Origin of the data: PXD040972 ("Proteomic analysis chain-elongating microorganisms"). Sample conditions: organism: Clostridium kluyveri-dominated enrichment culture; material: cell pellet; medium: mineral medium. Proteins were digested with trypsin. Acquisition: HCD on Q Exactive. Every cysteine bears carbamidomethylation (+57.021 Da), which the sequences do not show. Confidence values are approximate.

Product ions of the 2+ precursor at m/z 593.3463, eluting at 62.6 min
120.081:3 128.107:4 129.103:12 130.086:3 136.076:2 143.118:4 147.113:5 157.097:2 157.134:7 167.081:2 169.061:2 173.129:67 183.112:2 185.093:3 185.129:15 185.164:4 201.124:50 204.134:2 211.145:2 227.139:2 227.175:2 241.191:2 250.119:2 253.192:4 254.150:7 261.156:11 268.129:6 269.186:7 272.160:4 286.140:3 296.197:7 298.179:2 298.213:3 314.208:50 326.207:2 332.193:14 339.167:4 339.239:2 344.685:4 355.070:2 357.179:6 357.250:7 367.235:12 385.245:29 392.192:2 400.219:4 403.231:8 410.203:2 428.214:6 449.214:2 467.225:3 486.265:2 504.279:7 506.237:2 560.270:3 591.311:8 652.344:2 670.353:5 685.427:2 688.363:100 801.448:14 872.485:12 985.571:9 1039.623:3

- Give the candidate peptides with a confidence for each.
  SILAIPSTAAGGK, very high

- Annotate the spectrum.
  147.113	y1
204.134	y2
261.156	y3
332.193	y4
403.231	y5
504.279	y6
591.311	y7
688.363	y8
344.685	y8^2
801.448	y9
872.485	y10
985.571	y11
201.124	b2
314.208	b3
385.245	b4
129.103	y1-H2O
130.086	y1-NH3
486.265	y6-H2O
670.353	y8-H2O
183.112	b2-H2O
296.197	b3-H2O
367.235	b4-H2O
173.129	a2
357.250	a4
157.097	internal PS-CO
157.134	internal LA-CO
167.081	internal PS-H2O
185.093	internal PS
185.129	internal LA
211.145	internal IP
227.175	internal IL
268.129	internal PST-H2O
286.140	internal PST
298.179	internal IPS
298.213	internal ILA
357.179	internal PSTA
428.214	internal PSTAA

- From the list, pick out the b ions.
  b2, b3 and b4.

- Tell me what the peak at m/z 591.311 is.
  m/z 591.311 is y7: the last 7 residues (STAAGGK), charge 1+.

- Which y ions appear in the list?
  y1, y2, y3, y4, y5, y6, y7, y8, y9, y10 and y11.

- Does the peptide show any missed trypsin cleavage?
  No site was missed.